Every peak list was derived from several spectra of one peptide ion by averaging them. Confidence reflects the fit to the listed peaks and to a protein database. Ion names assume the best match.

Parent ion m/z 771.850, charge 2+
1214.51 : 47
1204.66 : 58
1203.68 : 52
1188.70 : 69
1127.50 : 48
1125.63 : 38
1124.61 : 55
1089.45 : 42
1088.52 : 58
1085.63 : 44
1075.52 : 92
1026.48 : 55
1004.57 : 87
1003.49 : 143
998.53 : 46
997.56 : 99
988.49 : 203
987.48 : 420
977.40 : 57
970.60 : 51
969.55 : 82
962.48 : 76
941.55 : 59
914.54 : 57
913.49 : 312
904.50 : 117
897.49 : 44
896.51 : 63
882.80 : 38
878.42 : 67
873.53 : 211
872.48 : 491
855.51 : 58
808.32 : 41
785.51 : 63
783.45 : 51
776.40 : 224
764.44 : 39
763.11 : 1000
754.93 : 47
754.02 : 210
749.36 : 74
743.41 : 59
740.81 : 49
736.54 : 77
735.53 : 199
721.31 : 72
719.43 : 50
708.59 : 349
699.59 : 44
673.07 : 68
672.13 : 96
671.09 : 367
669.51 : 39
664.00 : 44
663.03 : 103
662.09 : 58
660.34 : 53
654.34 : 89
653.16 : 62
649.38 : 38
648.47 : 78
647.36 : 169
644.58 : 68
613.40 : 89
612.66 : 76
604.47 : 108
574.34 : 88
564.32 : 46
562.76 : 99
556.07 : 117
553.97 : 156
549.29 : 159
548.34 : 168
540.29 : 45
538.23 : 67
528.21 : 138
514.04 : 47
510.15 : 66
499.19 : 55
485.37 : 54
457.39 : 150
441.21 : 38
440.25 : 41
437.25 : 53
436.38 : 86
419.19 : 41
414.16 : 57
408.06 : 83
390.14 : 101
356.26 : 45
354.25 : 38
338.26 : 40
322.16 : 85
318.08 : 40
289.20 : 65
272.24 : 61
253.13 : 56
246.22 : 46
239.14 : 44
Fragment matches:
289.20	y2
436.38	y3
735.53	y6
872.48	y7
987.48	y8
1124.61	y9
562.76	y9++
613.40	y10++
318.08	b3
556.07	b5
808.32	b7
855.51	y7-NH3
969.55	y8-H2O
604.47	y10-H2O++
538.23	b5-H2O
653.16	b6-H2O
977.40	b9-NH3
528.21	a5
671.09	b6 or y11++
763.11	precursor-H2O++
736.54	y6 isotope
873.53	y7 isotope
970.60	y8-H2O isotope
988.49	y8 isotope
1125.63	y9 isotope
Suggested sequence: SDDTHN[+0.9840]HSVLFNR
Posterior probability: 0.99
PTMs: deamidation on N6 | Share of listed intensity explained: 42% | Backbone bonds with an ion: 7 of 12 | Source protein: Xaa-Pro aminopeptidase (pepP, P15034) | Organism: Escherichia coli

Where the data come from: Sample source (organism): Escherichia coli. Fragmentation was done with HCD. Fragments were measured at unit resolution, so match them within 0.5 m/z.